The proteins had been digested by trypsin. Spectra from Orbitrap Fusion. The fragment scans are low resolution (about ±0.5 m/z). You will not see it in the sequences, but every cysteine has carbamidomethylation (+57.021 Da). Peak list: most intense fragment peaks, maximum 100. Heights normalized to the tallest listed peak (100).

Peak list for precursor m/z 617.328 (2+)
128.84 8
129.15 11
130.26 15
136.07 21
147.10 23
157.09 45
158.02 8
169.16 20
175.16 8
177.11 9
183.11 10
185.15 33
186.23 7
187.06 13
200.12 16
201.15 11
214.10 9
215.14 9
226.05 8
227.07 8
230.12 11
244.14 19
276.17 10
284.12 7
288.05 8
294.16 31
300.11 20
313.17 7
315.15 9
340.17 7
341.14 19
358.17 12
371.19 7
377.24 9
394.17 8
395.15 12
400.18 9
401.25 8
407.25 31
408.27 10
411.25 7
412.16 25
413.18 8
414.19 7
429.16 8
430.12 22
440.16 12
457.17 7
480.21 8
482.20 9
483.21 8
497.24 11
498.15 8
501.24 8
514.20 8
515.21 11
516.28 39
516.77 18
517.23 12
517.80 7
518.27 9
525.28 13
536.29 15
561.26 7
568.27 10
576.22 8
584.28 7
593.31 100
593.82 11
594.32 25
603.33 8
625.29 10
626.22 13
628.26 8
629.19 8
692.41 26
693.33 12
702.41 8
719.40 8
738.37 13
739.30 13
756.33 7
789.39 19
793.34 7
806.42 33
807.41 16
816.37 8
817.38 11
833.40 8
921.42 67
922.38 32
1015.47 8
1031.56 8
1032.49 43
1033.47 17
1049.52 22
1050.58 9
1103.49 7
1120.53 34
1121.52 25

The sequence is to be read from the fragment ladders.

Precursor m/z 617.328 at 2+ works out to 1232.641 Da neutral mass.

From a start of water plus a proton (19.018), the y ions read from the C-terminal end:
y1 147.10: +128.08 = K/Q
y2 294.16: +147.06 = F
y3 407.25: +113.09 = L/I
y4 536.29: +129.04 = E
y5 593.31: +57.02 = G
y6 692.41: +99.10 = V
y7 806.42: +114.01 = N
y8 921.42: +115.00 = D
y9 1049.52: +128.10 = K/Q
y10 1120.53: +71.01 = A
Delta (MH+ - last y): 113.12 = L/I

Beginning at a proton (1.007), read the b ions from the N-terminus:
b2 185.15: +184.14 = a gap that fits A + L/I, or P + S (order open)
b3 313.17: +128.02 = K/Q

Match = IAQDNVGELFK, mass (calc.) = 1232.640 Da. These steps cannot tell L from I or K from Q.

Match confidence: near certain
Explained peaks:
* 593.31 = y5
* 921.42 = y8
* 157.09 = a2
* 1032.49 = y9-NH3
* 516.28 = y9-H2O^2
* 1120.53 = y10
* 806.42 = y7
* 185.15 = b2
* 922.38 = y8 13C
* 294.16 = y2
* 407.25 = y3
* 692.41 = y6
* 1121.52 = y10 13C
* 147.10 = y1
* 1049.52 = y9
* 789.39 = y7-NH3
* 1033.47 = y9-NH3 13C
* 807.41 = y7 13C
* 536.29 = y4
* 525.28 = y9^2 or b5-NH3
* 693.33 = y6 13C
* 276.17 = y2-H2O
* 408.27 = y3 13C
* 1050.58 = y9 13C
* 400.18 = a4
* 514.20 = a5
* 411.25 = b4-NH3
* 1103.49 = y10-NH3
* 313.17 = b3